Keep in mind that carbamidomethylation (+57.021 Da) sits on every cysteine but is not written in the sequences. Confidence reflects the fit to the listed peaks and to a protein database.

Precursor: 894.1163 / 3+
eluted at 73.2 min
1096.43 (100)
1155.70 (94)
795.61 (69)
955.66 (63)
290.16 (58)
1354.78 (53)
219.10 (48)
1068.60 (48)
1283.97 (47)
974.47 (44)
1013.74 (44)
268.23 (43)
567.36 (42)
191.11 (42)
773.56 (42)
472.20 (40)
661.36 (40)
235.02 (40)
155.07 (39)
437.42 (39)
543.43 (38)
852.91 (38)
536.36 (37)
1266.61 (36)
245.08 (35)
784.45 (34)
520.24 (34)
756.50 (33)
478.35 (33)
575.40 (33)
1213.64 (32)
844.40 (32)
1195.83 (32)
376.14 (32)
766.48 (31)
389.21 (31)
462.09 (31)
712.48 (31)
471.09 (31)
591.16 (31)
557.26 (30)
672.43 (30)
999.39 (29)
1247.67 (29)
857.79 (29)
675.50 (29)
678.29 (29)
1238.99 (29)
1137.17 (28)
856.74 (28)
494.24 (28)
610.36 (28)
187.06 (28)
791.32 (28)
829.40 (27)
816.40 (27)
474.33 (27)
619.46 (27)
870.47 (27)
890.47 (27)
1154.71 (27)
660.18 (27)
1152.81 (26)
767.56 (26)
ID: AFAFVTFADDQIAQSLCGEDLIIK[+8.0142]
P(correct): 0.99
Next best: nothing close
Elemental formula: C115[13C]6H186N26[15N]2O38S
Calculated monoisotopic mass: 2679.3346 Da
Error: -2.8 ppm
Share of listed intensity explained: 35%
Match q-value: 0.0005
Protein's organism: Homo sapiens
Observed mass: 2679.327 Da
Order not shown by the fragments: A1-F2, T6-F7, A8-Q11, G18-D20
Marked peaks:
y1	155.07
y2	268.23
y4	494.24
y7	795.61
y8	955.66
y9	1068.60
y10	1155.70
y11	1283.97
y12	1354.78
y12^2	678.29
b2	219.10
b3	290.16
b4	437.42
b5	536.36
b7	784.45
b11	1213.64
b6-H2O	619.46
a2	191.11

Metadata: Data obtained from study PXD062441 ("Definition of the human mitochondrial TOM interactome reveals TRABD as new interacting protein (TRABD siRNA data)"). Organism(s): Homo sapiens. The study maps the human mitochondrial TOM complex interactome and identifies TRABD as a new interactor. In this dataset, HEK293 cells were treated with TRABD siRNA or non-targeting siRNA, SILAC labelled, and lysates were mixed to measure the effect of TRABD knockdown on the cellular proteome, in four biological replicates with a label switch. Recorded for this sample: strain: HEK293 Flp-In T-REx; material: whole cell lysate; medium: SILAC DMEM high glucose with 10% dialyzed FBS; time: 72 h after siRNA transfection; silac mix: TRABD siRNA versus non-targeting siRNA. The digesting enzyme was trypsin. Instrument: Orbitrap Ascend (fragmentation by HCD). Fragments were measured at unit resolution, so match them within 0.5 m/z.